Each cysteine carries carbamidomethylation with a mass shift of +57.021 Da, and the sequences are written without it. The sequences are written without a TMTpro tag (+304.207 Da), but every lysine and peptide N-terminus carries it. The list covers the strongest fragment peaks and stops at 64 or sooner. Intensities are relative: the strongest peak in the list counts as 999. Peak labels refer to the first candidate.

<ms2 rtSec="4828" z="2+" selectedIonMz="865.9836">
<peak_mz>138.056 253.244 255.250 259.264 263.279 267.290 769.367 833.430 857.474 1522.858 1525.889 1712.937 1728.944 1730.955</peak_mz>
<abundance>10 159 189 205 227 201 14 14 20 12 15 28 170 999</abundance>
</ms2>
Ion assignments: b4 (769.37), prec-17^2 (857.47), prec (1730.96)
What it could be:
  GDEYVINGQK: 60%
  anything else: 40%

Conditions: Sample origin: Cricetulus griseus. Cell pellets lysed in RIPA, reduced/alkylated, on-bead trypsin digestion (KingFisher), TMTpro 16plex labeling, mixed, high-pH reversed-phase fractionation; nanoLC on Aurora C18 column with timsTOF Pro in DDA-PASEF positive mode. The sample: run type: fraction series; strain: CHO-K1 GS; material: cells; extract: tryptic peptides, high pH reversed-phase fraction; fraction: fraction 2. The peptides come from proteins digested with trypsin. These spectra were measured on timsTOF Pro.